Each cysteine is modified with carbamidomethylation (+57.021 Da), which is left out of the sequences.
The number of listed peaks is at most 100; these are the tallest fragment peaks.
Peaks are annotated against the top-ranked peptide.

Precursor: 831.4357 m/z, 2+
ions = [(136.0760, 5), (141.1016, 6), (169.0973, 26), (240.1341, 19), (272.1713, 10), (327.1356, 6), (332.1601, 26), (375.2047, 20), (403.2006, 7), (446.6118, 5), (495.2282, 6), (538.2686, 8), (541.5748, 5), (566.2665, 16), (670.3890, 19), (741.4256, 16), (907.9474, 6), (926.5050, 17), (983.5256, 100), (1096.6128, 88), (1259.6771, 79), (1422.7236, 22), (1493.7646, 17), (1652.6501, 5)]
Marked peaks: y2 at 272.17, y6 at 670.39, y7 at 741.43, y9 at 926.51, y10 at 983.53, y11 at 1096.61, y12 at 1259.68, y13 at 1422.72, y14 at 1493.76, b2 at 169.10, b3 at 240.13, b4 at 403.20, b5 at 566.27, a2 at 141.10, a4 at 375.20, a5 at 538.27, int(YY) at 327.14, int(PAY) at 332.16, Imm-Y at 136.08
What it could be: {"APAYYIGGQAPSTLPR": 0.99}
Chemical formula: C76H116N20O22 | Calculated monoisotopic mass: 1660.8573 Da | Precursor mass error: -0.3 ppm | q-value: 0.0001 | Protein match: Coiled-coil domain-containing protein AGAP005037 isoform X1 (LOC113504335, A0A7E5WNY7) | Protein's organism: Trichoplusia ni | Residues the ladder does not order: A1-P2, G8-Q9, P11-L14, P15-R16

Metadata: The study's record names Spodoptera frugiperda and Trichoplusia ni. Sample conditions: strain: High Five; material: cells; extract: tryptic peptides, high pH reversed-phase prefractionated; method: MaxQuant Andromeda peak list, HCD FTMS. The sample was digested using trypsin. Fragment peaks have been charge-reduced to 1+ wherever their charge could be determined.